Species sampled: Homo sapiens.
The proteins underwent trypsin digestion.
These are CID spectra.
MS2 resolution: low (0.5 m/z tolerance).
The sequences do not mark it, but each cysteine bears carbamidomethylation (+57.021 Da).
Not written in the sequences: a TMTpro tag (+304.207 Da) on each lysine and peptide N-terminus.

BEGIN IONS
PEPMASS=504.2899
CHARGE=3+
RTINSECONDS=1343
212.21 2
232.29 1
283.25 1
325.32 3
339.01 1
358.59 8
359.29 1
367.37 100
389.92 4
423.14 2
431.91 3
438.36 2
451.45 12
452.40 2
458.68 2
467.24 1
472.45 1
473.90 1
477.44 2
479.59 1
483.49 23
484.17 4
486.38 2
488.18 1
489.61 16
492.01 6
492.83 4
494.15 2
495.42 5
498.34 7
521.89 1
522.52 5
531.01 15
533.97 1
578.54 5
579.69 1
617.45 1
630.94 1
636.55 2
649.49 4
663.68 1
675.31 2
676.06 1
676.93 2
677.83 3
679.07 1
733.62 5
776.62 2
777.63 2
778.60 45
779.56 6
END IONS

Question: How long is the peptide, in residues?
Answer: 9 amino acid residues.

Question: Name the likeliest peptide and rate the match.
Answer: AAMAEPNAK
Chance of being right: 99%
Also possible: none

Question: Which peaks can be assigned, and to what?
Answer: 367.37 [y4²⁺] | 778.60 [b5] | 531.01 [b8²⁺] | 451.45 [y1] | 779.56 [b5 isotope] | 495.42 [b7²⁺] | 522.52 [y2] | 733.62 [y4] | 578.54 [b3] | 389.92 [b5²⁺] | 649.49 [b4] | 431.91 [y5²⁺] | 325.32 [b4²⁺] | 452.40 [y1 isotope] | 579.69 [b3 isotope]

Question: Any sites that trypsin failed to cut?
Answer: Count: 0.

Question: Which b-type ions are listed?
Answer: b3, b4, b5, b7 and b8.

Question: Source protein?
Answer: Squalene monooxygenase (SQLE, Q14534), residues 236 to 244.